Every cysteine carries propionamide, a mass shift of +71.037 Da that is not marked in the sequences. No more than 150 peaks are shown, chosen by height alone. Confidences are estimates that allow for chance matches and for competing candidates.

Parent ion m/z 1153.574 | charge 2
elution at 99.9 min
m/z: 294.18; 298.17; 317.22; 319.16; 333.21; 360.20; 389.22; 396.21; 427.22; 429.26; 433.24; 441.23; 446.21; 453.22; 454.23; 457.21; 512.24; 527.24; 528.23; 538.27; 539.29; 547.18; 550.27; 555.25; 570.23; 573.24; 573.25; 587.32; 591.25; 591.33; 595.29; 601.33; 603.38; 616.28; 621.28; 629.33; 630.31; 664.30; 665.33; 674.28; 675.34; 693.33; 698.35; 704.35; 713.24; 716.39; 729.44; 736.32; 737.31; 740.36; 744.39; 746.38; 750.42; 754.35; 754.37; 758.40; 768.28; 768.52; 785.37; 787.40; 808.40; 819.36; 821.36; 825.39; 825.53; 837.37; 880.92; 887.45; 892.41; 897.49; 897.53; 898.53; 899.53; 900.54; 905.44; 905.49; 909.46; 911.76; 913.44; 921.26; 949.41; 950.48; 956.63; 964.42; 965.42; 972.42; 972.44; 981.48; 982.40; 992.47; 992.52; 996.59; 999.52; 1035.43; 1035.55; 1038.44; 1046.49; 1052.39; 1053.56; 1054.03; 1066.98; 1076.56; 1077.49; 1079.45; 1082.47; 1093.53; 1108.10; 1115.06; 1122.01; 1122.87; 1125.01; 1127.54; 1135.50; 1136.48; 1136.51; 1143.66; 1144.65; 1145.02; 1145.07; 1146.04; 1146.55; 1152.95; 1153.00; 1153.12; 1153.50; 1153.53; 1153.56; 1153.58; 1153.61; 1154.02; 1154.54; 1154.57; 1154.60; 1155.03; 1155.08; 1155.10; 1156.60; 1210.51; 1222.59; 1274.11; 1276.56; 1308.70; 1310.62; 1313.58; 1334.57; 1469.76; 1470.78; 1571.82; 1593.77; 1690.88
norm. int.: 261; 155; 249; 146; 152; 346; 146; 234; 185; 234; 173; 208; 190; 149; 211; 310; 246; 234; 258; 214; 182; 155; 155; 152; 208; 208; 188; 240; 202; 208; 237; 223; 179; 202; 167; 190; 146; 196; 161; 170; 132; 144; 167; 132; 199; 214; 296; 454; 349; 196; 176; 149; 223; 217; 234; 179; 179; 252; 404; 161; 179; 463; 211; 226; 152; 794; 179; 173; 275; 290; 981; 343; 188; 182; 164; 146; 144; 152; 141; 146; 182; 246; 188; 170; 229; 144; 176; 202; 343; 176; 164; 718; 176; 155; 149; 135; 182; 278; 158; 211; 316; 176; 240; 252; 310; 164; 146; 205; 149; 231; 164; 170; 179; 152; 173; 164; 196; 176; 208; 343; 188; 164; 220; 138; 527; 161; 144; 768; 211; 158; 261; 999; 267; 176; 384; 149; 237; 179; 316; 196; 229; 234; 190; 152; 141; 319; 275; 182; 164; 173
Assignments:
* 333.21 = y3
* 429.26 = y4-NH3
* 555.25 = b5-H2O
* 573.25 = b5
* 729.44 = y6
* 736.32 = b6
* 737.31 = b6 isotope
* 819.36 = b7-H2O
* 837.37 = b7
* 897.53 = y8
* 898.53 = y8 isotope
* 899.53 = y8 2nd isotope
* 982.40 = b8-H2O
* 996.59 = y9
* 1143.66 = y10
* 1144.65 = y10 isotope
* 1145.07 = p-NH3++
* 1153.58 = p++
* 1469.76 = y12
* 1470.78 = y12 isotope
Sequences that fit:
1. TDLQDYTYYFVPAPWLSVK (prob. 60%)

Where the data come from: Biological source: Homo sapiens. Sample details: material: cerebral cortex; clinical group: Alzheimer disease; extract: sarkosyl-insoluble fraction. The enzyme used for digestion was trypsin. MS used: timsTOF Pro.